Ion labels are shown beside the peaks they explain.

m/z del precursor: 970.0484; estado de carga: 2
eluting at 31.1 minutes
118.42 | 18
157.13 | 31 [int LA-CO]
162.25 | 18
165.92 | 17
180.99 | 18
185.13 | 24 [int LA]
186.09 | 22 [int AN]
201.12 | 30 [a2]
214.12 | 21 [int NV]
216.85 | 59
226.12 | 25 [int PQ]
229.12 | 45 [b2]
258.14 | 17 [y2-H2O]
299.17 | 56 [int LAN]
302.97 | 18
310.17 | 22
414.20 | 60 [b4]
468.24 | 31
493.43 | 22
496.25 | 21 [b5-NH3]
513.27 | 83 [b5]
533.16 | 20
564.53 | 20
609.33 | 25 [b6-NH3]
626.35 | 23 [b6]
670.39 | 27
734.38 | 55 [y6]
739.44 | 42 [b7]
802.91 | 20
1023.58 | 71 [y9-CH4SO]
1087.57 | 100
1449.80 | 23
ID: DLANVILIPQKPTIM[+15.9949]EK
Probability correct: 90%
Could also be: none close
PTMs: oxidation on M15; Theoretical neutral mass: 1938.0860 Da; Precursor mass error: -1.9 ppm; Explained intensity: 60%; Protein: Tr-type G domain-containing protein (H312_02492, A0A059EYL3); Observed mass: 1938.082 Da; Residues whose order the peaks leave open: D1-L2, A3-N4, I8-K11, P12-K17

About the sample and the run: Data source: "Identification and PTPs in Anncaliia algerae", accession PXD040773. Sampled organism(s): Anncaliia algerae. Digestion of the proteins employed trypsin. Spectra were recorded on Q Exactive HF using HCD fragmentation.